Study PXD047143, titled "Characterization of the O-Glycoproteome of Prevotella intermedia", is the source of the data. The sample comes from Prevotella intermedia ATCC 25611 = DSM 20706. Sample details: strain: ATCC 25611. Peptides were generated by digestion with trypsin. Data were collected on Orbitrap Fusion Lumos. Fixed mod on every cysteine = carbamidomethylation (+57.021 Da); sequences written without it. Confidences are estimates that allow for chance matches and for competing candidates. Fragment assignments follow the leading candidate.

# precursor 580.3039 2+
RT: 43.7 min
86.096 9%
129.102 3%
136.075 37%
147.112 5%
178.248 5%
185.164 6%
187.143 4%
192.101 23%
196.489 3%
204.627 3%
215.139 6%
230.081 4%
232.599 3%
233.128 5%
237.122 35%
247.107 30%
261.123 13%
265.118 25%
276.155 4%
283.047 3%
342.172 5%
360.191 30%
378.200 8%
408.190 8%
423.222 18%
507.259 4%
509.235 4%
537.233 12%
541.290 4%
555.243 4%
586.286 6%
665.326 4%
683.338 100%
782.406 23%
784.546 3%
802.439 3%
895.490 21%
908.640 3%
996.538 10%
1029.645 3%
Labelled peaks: 147.112 -> y1; 276.155 -> y2; 423.222 -> y3; 586.286 -> y4; 683.338 -> y5; 342.172 -> y5^2; 782.406 -> y6; 895.490 -> y7; 996.538 -> y8; 265.118 -> b2; 378.200 -> b3; 129.102 -> y1-18; 665.326 -> y5-18; 247.107 -> b2-18; 360.191 -> b3-18; 237.122 -> a2; 187.143 -> internal-TL-28; 215.139 -> internal-TL; 233.128 -> internal-PY-28; 261.123 -> internal-PY; 408.190 -> internal-PYF; 507.259 -> internal-VPYF; 537.233 -> internal-PYFE; 86.096 -> imm L/I; 136.075 -> imm Y
Candidate: YTLVPYFEK 99%
Modifications: none
Calculated mass: 1158.5961 Da
Error: -2.5 ppm
Backbone bonds with an ion: 8 of 8
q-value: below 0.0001
Neutral mass: 1158.593 Da
Stretches of unproven order: none